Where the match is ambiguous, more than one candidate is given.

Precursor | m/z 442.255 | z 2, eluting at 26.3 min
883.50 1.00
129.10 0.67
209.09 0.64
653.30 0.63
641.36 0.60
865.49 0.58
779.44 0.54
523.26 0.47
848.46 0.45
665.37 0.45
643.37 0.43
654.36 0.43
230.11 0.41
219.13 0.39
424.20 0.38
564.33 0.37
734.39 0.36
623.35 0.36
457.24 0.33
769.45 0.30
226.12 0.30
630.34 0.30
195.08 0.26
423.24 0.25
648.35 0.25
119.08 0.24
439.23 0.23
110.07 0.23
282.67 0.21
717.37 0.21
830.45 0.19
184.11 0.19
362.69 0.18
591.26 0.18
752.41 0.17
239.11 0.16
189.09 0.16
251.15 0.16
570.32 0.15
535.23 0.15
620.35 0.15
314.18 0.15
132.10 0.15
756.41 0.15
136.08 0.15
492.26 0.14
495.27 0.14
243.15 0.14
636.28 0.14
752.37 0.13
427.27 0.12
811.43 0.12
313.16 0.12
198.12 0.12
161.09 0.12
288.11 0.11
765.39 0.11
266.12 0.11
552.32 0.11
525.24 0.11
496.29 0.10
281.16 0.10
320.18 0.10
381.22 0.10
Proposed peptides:
1) NKALHTSL | 0.99
Modified residues: none; Molecular formula: C38H66N12O12; Calculated monoisotopic mass: 882.4923 Da; Bonds covered: 7 of 7; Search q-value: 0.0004
Peaks accounted for: 883.50 (parent), 641.36 (y6), 665.37 (b6), 219.13 (y2), 564.33 (b5), 734.39 (b7-H2O), 623.35 (y6-H2O), 457.24 (y4), 769.45 (y7), 226.12 (b2-NH3), 423.24 (int. ALHT), 648.35 (b6-NH3), 439.23 (y4-H2O), 110.07 (immonium H), 282.67 (b5++), 752.41 (b7), 570.32 (y5), 314.18 (b3), 132.10 (y1), 243.15 (b2), 427.27 (b4), 552.32 (y5-H2O), 320.18 (y3)

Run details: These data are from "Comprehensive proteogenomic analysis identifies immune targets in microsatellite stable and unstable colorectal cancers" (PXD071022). organism=Homo sapiens. Protease treatment was omitted before the peptides were measured. Source instrument: Orbitrap Ascend.